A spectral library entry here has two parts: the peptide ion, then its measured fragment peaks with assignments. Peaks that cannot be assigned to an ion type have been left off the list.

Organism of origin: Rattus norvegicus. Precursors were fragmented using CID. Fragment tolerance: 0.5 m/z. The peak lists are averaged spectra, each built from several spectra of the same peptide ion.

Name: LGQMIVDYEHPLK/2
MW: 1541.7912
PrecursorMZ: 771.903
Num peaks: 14
136.07 37 immonium Y
299.17 100 b3+
357.27 65 y3+
430.20 45 b4+
476.30 35 y4-H2O+
494.33 25 y4+
543.30 35 b5+
901.47 77 y7+
1000.53 71 y8+
1049.60 25 b9+
1113.60 61 y9+
1186.63 23 b10+
1244.67 54 y10+
1245.57 29 y10+ isotope
Chance of being right: 99%

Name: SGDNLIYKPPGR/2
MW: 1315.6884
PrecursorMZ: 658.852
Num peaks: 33
175.13 1 y1+
260.07 2 b3+
329.17 6 y3+
356.13 2 b4-H2O+
357.10 2 b4-NH3+
374.10 8 b4+
408.23 3 y4-H2O+
409.20 4 y4-NH3+
426.23 100 y4+
459.20 10 a5+
469.20 6 b5-H2O+
470.17 26 b5-NH3+
472.33 3 y8++
487.20 31 b5+
529.27 11 y9++
537.30 4 y5-NH3+
554.33 34 y5+
555.27 12 y5+ isotope
582.27 7 b6-H2O+
583.27 19 b6-NH3+
600.30 22 b6+
615.30 3 y11++
700.33 4 y6-NH3+
717.37 99 y6+
735.33 7 a7+
746.30 13 b7-NH3+
763.33 15 b7+
813.43 3 y7-NH3+
830.47 64 y7+
891.40 10 b8+
943.53 9 y8+
988.47 4 b9+
1142.60 1 b11+
Chance of being right: 99%